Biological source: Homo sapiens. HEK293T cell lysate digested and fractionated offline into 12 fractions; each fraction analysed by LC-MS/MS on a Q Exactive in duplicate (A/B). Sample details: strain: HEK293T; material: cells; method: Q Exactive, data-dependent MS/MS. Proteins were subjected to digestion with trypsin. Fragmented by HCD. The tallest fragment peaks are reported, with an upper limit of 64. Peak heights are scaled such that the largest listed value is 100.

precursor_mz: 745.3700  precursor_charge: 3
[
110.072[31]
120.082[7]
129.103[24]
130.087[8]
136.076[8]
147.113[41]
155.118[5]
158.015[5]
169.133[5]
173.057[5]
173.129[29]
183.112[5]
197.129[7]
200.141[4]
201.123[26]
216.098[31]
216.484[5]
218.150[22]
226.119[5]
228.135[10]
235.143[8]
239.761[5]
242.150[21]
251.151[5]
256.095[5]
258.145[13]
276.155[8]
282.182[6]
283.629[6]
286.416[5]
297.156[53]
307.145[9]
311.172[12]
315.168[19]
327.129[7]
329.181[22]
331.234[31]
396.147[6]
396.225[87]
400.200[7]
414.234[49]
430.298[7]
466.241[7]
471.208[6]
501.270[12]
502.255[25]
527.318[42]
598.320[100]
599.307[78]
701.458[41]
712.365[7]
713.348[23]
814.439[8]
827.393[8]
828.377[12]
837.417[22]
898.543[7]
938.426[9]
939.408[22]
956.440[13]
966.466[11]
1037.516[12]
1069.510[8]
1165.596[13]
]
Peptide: LSQLEEHLSQLQDNPPQ(deam)EK, 0.50; or LSQLEEHLSQLQDN(deam)PPQEK, 0.45
The peaks do not settle the modification site.
Protein match: Nuclear mitotic apparatus protein 1 (NUMA1, Q14980) | Location: 387-405 | Precursor neutral mass: 2233.088 Da
Ion assignments (first sequence):
mz,ion
110.072,imm H
129.103,y1-H2O+
130.087,y1-NH3+
147.113,y1+
173.129,a2+
183.112,b2-H2O+
201.123,b2+
258.145,y2-H2O+
276.155,y2+
311.172,b3-H2O+
327.129,int. DNP
329.181,b3+
466.241,int. HLSQ
502.255,y4+
599.307,y5+
713.348,y6+
828.377,y7+
837.417,b7+
938.426,y8-H2O+
939.408,y8-NH3+
956.440,y8+
1037.516,b9+
1069.510,y9+
1165.596,b10+